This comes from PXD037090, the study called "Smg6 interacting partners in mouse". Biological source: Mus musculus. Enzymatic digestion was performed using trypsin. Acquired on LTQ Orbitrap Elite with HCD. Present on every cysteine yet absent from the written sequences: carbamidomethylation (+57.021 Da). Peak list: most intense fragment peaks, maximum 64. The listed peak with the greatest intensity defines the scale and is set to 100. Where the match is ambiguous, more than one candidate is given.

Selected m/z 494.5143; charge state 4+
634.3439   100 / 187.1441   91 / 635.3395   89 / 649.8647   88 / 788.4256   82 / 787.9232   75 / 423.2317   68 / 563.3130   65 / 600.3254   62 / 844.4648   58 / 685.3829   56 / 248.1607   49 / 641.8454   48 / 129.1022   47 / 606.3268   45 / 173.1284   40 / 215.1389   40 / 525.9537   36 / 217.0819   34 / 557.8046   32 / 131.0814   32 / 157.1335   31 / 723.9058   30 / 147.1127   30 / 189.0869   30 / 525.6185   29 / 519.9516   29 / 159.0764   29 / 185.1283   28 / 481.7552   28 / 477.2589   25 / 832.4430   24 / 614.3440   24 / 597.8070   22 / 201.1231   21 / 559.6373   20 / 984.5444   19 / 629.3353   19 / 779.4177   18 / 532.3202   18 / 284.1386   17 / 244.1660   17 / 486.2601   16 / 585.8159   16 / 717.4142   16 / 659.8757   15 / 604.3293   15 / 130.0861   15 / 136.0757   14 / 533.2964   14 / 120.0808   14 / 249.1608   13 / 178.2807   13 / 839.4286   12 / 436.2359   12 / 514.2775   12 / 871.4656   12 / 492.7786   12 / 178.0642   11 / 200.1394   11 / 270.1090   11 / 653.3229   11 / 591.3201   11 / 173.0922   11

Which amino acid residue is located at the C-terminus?
Lysine, symbol K.

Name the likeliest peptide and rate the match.
ASELSERLEKDLNIETK
Reliability: near certain, 99%

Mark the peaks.
y1-18: 129.1022
y1-17: 130.0861
a2: 131.0814
y1: 147.1127
b2: 159.0764
y2: 248.1607
b3-18: 270.1090
y13^3: 525.6185
y13^3 13C: 525.9537
y14^3: 563.3130
y5: 604.3293
y15^3: 606.3268
y16^3: 635.3395
y6: 717.4142
y13^2: 787.9232
y13^2 13C: 788.4256
y7: 832.4430
y14^2: 844.4648

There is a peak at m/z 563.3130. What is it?
The peak at m/z 563.3130 comes from y14^3, that is, the last 14 residues (LSERLEKDLNIETK), charge 3+.

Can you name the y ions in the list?
y1, y2, y5, y6, y7, y13, y14, y15 and y16.

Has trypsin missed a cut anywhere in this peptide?
The number of missed sites is 2: after R7 and K10.

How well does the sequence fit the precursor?
The calculated value is m/z 494.5140, and the resulting error is +0.6 ppm.